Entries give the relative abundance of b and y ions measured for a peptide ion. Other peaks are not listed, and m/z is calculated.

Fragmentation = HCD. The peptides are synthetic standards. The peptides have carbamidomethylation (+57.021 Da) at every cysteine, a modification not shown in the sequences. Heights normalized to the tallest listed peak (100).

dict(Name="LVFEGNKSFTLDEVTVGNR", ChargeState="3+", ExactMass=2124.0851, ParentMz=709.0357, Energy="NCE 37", msms=[(175.119,34,"y1"),(213.160,46,"b2"),(289.162,5,"y2"),(346.183,40,"y3"),(360.228,5,"b3"),(445.252,36,"y4"),(489.271,3,"b4"),(546.292,100,"b5"),(645.368,48,"y6"),(733.386,4,"y13^2"),(774.410,46,"y7"),(790.407,2,"y14^2"),(883.439,2,"y16^2"),(889.437,57,"y8"),(1002.521,24,"y9"),(1006.508,3,"y18^2"),(1022.531,4,"b9"),(1103.569,24,"y10"),(1123.578,5,"b10"),(1236.662,3,"b11"),(1250.638,20,"y11"),(1337.670,29,"y12"),(1351.689,3,"b12"),(1465.765,3,"y13")])

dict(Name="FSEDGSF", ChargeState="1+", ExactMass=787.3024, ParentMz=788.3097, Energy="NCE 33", msms=[(166.086,38,"y1"),(235.108,100,"b2"),(253.118,34,"y2"),(364.150,15,"b3"),(425.167,6,"y4"),(479.177,31,"b4"),(536.199,9,"b5"),(623.231,19,"b6"),(641.241,6,"y6")])

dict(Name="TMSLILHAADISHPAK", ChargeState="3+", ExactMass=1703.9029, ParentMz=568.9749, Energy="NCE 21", msms=[(233.095,16,"b2"),(315.203,2,"y3"),(320.127,2,"b3"),(523.773,2,"y10^2"),(539.294,1,"y5"),(580.315,5,"y11^2"),(636.857,6,"y12^2"),(693.399,7,"y13^2"),(736.915,100,"y14^2"),(767.405,1,"y7"),(802.435,4,"y15^2"),(909.479,1,"y9")])

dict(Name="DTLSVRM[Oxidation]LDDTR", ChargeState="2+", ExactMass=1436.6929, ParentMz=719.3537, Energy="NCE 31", msms=[(175.119,4,"y1"),(217.082,1,"b2"),(276.167,100,"y2"),(391.194,11,"y3"),(661.840,11,"y11^2"),(672.367,1,"b6"),(1047.514,5,"b9"),(1162.541,19,"b10")])

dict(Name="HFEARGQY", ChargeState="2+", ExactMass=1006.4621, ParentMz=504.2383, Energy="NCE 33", msms=[(182.081,4,"y1"),(285.135,28,"b2"),(321.161,2,"b5^2"),(349.672,1,"b6^2"),(413.701,7,"b7^2"),(485.214,1,"b4"),(523.262,2,"y4"),(594.299,23,"y5"),(698.337,2,"b6"),(723.342,65,"y6"),(826.395,2,"b7"),(870.410,100,"y7")])

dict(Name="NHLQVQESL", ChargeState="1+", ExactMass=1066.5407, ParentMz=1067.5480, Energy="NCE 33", msms=[(252.109,100,"b2"),(365.193,78,"b3"),(476.235,26,"y4"),(493.252,73,"b4"),(592.320,31,"b5"),(703.362,9,"y6"),(720.379,12,"b6")])

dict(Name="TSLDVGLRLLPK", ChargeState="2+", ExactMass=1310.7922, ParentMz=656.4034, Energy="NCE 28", msms=[(147.113,5,"y1"),(189.087,13,"b2"),(244.166,100,"y2"),(302.171,2,"b3"),(357.250,4,"y3"),(417.198,18,"b4"),(421.740,5,"b8^2"),(448.308,15,"y8^2"),(470.334,2,"y4"),(478.282,5,"b9^2"),(505.821,4,"y9^2"),(516.266,4,"b5"),(534.824,2,"b10^2"),(562.364,20,"y10^2"),(583.351,2,"b11^2"),(605.880,10,"y11^2"),(626.435,5,"y5"),(739.519,4,"y6"),(796.540,27,"y7"),(842.473,4,"b8"),(895.609,14,"y8"),(955.557,8,"b9"),(1010.636,15,"y9"),(1068.641,73,"b10"),(1123.720,6,"y10")])

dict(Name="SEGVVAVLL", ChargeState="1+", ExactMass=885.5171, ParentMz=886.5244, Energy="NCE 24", msms=[(245.186,3,"y2"),(274.103,2,"b3"),(373.172,11,"b4"),(415.292,4,"y4"),(472.240,18,"b5"),(514.360,7,"y5"),(543.277,63,"b6"),(642.346,100,"b7"),(755.430,68,"b8")])

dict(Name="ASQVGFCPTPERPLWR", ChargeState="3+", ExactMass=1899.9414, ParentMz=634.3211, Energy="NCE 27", msms=[(159.076,2,"b2"),(175.119,2,"y1"),(287.135,9,"b3"),(386.203,4,"b4"),(477.269,2,"y7^2"),(576.320,14,"y9^2"),(656.335,15,"y10^2"),(729.869,14,"y11^2"),(758.380,100,"y12^2"),(807.914,43,"y13^2"),(863.922,4,"b15^2"),(871.943,5,"y14^2")])

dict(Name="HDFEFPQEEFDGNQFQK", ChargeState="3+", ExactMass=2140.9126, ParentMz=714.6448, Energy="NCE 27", msms=[(147.113,13,"y1"),(253.093,10,"b2"),(275.171,3,"y2"),(387.166,3,"b6^2"),(400.162,3,"b3"),(422.240,11,"y3"),(451.196,4,"b7^2"),(492.233,3,"y8^2"),(515.717,15,"b8^2"),(529.204,25,"b4"),(550.298,22,"y4"),(664.341,3,"y5"),(676.273,100,"b5"),(721.363,27,"y6"),(733.831,11,"y12^2"),(836.390,34,"y7"),(901.384,19,"b7"),(983.458,37,"y8"),(1030.427,11,"b8"),(1112.501,18,"y9"),(1159.469,16,"b9"),(1241.543,16,"y10")])

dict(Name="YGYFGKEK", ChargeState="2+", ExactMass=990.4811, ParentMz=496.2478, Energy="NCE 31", msms=[(147.113,7,"y1"),(221.092,36,"b2"),(276.155,11,"y2"),(304.674,2,"y5^2"),(384.155,16,"b3"),(386.205,18,"y6^2"),(404.250,7,"y3"),(414.716,14,"y7^2"),(461.272,48,"y4"),(608.340,80,"y5"),(771.404,43,"y6"),(828.425,100,"y7"),(845.383,5,"b7")])

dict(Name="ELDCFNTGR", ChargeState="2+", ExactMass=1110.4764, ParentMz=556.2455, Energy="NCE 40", msms=[(175.119,36,"y1"),(232.140,32,"y2"),(243.134,6,"b2"),(333.188,42,"y3"),(447.231,88,"y4"),(594.299,100,"y5"),(754.330,81,"y6"),(869.357,86,"y7"),(982.441,4,"y8")])